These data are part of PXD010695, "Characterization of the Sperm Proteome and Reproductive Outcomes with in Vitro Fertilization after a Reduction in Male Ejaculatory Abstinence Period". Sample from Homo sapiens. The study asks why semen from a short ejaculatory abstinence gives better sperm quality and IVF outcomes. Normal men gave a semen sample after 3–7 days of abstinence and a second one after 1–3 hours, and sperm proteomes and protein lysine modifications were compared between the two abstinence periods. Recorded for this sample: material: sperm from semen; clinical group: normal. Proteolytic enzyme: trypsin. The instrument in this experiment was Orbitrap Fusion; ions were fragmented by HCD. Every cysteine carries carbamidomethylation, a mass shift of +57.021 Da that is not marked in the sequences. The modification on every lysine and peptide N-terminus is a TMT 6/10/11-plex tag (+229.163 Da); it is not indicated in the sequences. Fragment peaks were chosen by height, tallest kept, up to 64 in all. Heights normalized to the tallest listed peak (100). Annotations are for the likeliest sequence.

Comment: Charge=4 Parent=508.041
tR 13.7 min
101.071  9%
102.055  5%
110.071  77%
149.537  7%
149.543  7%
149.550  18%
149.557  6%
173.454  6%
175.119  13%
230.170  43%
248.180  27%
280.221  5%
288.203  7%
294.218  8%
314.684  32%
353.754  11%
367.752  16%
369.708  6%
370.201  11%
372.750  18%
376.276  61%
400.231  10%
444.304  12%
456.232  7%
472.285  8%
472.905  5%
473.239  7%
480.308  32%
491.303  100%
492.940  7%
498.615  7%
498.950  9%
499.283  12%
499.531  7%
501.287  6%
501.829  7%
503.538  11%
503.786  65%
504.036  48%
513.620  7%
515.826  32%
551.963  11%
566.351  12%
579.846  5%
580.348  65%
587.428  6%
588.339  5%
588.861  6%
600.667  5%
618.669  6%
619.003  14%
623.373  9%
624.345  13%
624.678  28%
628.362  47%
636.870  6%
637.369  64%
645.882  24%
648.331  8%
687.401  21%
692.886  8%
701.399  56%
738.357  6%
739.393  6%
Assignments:
376.276  y1
491.303  y2
628.362  y3
314.684  y3^2
648.331  y9^2
587.428  b1
294.218  b1^2
367.752  b2^2
480.308  b4^2
515.826  b5^2
580.348  b6^2
637.369  b7^2
701.399  b8^2
513.620  b9^3
551.963  b10^3
739.393  y4-NH3
369.708  y4-H2O^2
370.201  y4-NH3^2
692.886  b8-NH3^2
503.538  p-H2O^4
503.786  p-NH3^4
101.071  Q immonium
102.055  E immonium
110.071  H immonium
230.170  cleaved tag
504.036  p-NH3^4 13C
Putative IDs: {"KFPQAENQHDK": "very high, 99%"}
Modifications: only the fixed ones
Elemental formula: C82[13C]12H148N21[15N]3O25
Bond coverage: 9 of 10
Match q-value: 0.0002
Organism: Homo sapiens
Measured neutral mass: 2028.135 Da
Residues whose order the peaks leave open: P3-Q4